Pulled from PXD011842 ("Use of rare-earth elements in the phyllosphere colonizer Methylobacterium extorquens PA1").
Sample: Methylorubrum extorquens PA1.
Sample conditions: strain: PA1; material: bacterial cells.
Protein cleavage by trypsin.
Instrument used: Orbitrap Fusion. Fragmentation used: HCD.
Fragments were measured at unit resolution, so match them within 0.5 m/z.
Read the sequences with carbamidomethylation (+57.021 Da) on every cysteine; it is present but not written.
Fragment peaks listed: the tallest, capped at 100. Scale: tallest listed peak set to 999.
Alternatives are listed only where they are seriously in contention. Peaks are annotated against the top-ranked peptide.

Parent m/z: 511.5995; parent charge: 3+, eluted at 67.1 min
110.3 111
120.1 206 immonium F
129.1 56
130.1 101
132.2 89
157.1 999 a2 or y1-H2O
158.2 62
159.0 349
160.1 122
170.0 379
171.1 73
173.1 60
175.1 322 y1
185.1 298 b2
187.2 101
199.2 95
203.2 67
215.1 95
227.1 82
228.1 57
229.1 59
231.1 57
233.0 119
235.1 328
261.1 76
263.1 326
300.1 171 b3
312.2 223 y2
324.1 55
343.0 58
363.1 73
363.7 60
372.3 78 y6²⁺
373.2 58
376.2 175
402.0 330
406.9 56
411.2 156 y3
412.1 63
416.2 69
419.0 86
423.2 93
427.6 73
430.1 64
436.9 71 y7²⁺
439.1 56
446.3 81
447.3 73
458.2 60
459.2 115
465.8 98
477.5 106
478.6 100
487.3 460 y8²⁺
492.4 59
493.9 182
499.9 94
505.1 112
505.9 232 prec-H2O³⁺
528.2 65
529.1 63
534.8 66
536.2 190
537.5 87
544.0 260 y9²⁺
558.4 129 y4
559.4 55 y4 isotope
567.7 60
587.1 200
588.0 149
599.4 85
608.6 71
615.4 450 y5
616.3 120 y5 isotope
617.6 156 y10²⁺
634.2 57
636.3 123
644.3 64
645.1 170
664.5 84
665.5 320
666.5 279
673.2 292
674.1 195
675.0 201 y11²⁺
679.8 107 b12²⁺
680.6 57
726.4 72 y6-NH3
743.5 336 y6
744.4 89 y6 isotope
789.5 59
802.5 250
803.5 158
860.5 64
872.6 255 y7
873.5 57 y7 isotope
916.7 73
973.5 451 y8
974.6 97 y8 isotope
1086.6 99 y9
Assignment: ALDFLTEQGFVHR, 99%
Calculated monoisotopic mass: 1531.7783 Da
Explained intensity: 42%
Bonds covered: 11 of 12
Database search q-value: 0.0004
Measured neutral mass: 1531.777 Da
Residues the ladder does not order: A1-L2